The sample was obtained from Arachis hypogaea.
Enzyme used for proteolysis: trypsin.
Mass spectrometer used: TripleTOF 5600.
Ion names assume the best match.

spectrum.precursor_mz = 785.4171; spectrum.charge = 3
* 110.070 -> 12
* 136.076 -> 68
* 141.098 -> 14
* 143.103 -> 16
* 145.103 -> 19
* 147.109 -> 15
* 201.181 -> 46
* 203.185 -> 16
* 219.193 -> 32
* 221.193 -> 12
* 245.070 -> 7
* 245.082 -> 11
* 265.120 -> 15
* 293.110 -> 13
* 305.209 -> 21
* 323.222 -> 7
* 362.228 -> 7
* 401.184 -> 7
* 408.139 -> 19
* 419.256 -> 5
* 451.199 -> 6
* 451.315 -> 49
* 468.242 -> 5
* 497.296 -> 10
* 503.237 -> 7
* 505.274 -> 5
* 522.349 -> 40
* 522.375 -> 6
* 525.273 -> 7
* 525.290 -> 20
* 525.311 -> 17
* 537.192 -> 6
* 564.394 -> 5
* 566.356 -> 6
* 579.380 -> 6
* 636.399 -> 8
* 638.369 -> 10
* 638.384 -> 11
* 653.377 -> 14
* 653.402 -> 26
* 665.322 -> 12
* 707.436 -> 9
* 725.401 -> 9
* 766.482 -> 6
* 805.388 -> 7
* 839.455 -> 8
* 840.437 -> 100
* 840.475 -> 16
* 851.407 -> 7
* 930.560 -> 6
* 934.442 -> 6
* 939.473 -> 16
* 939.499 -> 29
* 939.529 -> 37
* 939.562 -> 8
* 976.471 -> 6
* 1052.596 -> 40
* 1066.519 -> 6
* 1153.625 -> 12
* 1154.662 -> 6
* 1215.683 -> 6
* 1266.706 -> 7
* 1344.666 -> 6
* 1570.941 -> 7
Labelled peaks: 451.32 is y1 +K(+304.21) | 522.35 is y2 +A | 653.40 is y3 +M | 766.48 is y4 +I | 362.23 is b1 +(+304.21)-G | 525.29 is b2 +Y | 638.38 is b3 +I | 725.40 is b4 +S | 840.44 is b5 +D | 939.50 is b6 +V | 1052.60 is b7 +I | 1344.67 is b9 +YE | 497.30 is a2 | 293.11 is int. YE | 408.14 is int. YED | 136.08 is Y immonium | 305.21 is whole tag
Potential peptides:
1. (+304.21)-GYISDVIYEDEIMAK(+304.21): 99%
Formula: C92[13C]14H168N22[15N]2O33S
Monoisotopic mass: 2353.2337 Da
Explained intensity: 47%
Protein: Peptidase S49 domain-containing protein (Ahy_A01g000265, A0A445EJV1)
Species: Arachis hypogaea
Measured neutral mass: 2353.229 Da
Residues the ladder does not order: Y8-E9, D10-E11